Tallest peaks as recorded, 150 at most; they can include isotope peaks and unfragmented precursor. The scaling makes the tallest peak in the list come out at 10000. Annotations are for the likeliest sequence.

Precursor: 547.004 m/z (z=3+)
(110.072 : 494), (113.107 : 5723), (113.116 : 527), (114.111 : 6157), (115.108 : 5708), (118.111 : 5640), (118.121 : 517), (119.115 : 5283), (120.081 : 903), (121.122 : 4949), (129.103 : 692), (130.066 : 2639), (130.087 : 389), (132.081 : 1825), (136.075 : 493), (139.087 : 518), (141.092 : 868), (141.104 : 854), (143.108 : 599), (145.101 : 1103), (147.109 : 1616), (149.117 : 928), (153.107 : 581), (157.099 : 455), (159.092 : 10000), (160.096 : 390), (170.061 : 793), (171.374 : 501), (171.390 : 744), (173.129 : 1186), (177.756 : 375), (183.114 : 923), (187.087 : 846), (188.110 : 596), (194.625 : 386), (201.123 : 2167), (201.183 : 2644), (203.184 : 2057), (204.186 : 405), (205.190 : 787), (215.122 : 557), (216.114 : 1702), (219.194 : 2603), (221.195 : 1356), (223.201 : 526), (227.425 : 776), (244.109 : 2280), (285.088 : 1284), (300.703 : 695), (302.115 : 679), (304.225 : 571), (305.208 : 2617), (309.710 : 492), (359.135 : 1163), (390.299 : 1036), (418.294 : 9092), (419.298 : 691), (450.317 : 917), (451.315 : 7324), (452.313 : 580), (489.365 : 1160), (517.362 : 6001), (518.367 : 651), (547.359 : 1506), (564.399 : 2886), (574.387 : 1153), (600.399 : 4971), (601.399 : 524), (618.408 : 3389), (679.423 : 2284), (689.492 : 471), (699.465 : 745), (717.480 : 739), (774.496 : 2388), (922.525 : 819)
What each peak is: 113.107 reporter ion | 113.116 reporter ion | 114.111 reporter ion | 115.108 reporter ion | 118.111 reporter ion | 118.121 reporter ion | 119.115 reporter ion | 121.122 reporter ion | 159.092 immonium W | 160.096 immonium W isotope | 173.129 int(VT-CO) | 201.123 int(VT) | 216.114 int(GW-CO) | 244.109 int(GW) | 305.208 cleaved tag | 359.135 int(GWD) | 390.299 a1 | 418.294 b1 | 419.298 b1 isotope | 451.315 y1 | 489.365 a2 | 517.362 b2 | 518.367 b2 isotope | 564.399 y2 | 600.399 b3-H2O | 601.399 b3-H2O isotope | 618.408 b3 | 679.423 y3 | 699.465 b4-H2O | 717.480 b4 | 774.496 b5 | 922.525 y5
Peptide candidates:
- (+304.21)-LVTVGWDLK(+304.21) - very strong
Molecular formula: C63[13C]14H127N17[15N]2O19 | Calculated mass: 1637.9966 Da | Backbone bonds with an ion: 8 of 8 | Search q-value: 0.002 | Neutral mass: 1637.990 Da | Order not shown by the fragments: none

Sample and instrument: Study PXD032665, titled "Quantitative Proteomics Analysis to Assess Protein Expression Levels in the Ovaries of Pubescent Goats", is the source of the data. The sample under study is from Capra hircus. Recorded for this sample: strain: Anhui white goat; material: ovary; itraq mix: prepubertal and pubertal ovaries. Proteins were subjected to digestion with trypsin. MS used: Q Exactive HF.